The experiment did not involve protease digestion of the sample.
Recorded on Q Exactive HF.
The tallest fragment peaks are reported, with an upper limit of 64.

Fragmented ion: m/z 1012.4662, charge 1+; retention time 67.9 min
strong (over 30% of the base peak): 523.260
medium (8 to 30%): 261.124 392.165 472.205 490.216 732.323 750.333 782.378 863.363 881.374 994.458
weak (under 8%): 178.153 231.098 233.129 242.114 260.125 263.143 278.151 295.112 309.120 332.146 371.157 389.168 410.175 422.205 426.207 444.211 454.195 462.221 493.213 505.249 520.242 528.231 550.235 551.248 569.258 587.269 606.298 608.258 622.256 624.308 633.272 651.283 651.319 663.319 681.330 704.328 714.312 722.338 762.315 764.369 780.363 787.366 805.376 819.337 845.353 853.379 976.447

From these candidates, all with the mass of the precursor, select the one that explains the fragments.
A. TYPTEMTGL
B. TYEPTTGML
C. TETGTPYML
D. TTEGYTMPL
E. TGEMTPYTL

Selected: C, TETGTPYML. How many b and y ions match? 1 for A, 3 for B, 13 for C, 5 for D and 1 for E.

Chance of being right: 99%
Identified fragments:
| m/z | ion |
|---|---|
| 263.143 | y2 +ML |
| 426.207 | y3 +Y |
| 523.260 | y4 +P |
| 624.308 | y5 +T |
| 681.330 | y6 +G |
| 782.378 | y7 +T |
| 231.098 | b2 +TE |
| 332.146 | b3 +T |
| 389.168 | b4 +G |
| 490.216 | b5 +T |
| 587.269 | b6 +P |
| 750.333 | b7 +Y |
| 881.374 | b8 +M |
| 505.249 | y4-H2O |
| 606.298 | y5-H2O |
| 663.319 | y6-H2O |
| 764.369 | y7-H2O |
| 371.157 | b4-H2O |
| 472.205 | b5-H2O |
| 569.258 | b6-H2O |
| 732.323 | b7-H2O |
| 863.363 | b8-H2O |
| 462.221 | a5 |
| 722.338 | a7 |
| 853.379 | a8 |
| 994.458 | precursor-H2O |
| 233.129 | int. PY-CO |
| 242.114 | int. TGT-H2O |
| 260.125 | int. TGT |
| 261.124 | int. PY |
| 295.112 | int. YM |
| 392.165 | int. PYM |
| 493.213 | int. TPYM |